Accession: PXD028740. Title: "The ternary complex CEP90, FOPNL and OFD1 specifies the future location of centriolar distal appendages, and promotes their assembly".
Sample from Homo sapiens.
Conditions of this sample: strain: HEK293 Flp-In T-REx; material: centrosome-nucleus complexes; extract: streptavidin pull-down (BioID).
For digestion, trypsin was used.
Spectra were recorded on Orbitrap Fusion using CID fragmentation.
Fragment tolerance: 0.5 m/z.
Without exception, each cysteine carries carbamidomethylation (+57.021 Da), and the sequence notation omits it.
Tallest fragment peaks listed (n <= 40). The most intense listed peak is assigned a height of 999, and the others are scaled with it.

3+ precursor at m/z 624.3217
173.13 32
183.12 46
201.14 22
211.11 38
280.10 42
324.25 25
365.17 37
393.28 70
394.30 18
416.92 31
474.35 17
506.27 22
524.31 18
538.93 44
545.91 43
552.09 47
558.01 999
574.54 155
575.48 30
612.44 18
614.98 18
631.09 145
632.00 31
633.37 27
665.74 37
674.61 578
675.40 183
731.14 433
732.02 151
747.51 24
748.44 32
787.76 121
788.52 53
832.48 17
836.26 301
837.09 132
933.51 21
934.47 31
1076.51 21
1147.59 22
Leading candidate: EAPLLSLAEDSQQKEGR
Confidence: almost certain, 99%
Modifications: none; Mass error: +0.0 ppm; Matched intensity: 76%; Bond coverage: 8 of 16; Protein: Protein moonraker (KIAA0753, Q2KHM9); Location: 870-886; Order not fixed by the main ion series: E1-A2, E9-D10, S11-R17
Fragment assignments: 173.13 is a2 | 183.12 is b2-H2O | 201.14 is b2 | 280.10 is b3-H2O | 393.28 is b4-H2O | 394.30 is b4-H2O iso1 | 416.92 is y7^2 | 506.27 is b5-H2O | 524.31 is b5 | 538.93 is y9^2 | 558.01 is y15^3 | 574.54 is y10^2 | 631.09 is y11^2 | 674.61 is y12^2 | 731.14 is y13^2 | 787.76 is y14^2 | 832.48 is y7 | 836.26 is y15^2 | 1076.51 is y9 | 1147.59 is y10